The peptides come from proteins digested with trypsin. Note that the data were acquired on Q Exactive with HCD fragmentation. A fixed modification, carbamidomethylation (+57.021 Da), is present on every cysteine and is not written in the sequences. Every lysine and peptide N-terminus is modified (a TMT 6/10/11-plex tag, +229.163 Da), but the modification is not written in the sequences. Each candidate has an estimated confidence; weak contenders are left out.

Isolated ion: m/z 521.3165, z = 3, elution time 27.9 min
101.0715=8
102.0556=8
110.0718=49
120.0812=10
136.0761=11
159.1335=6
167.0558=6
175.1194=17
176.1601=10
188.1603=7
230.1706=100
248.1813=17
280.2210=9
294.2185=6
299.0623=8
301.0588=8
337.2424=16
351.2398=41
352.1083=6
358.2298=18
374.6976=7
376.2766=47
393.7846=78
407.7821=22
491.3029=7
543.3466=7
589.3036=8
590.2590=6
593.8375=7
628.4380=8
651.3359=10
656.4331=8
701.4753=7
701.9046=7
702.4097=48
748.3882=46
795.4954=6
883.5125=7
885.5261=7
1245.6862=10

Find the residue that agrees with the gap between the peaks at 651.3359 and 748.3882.
Measured gap 97.0523 versus residue mass 97.0528: a match to proline (P).

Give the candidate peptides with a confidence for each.
1) KNIPCDK (confidence 0.99)

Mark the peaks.
mz,ion
376.2766,y1+
491.3029,y2+
651.3359,y3+
748.3882,y4+
374.6976,y4++
294.2185,b1++
701.4753,b2+
351.2398,b2++
407.7821,b3++
593.8375,b6++
230.1706,intact tag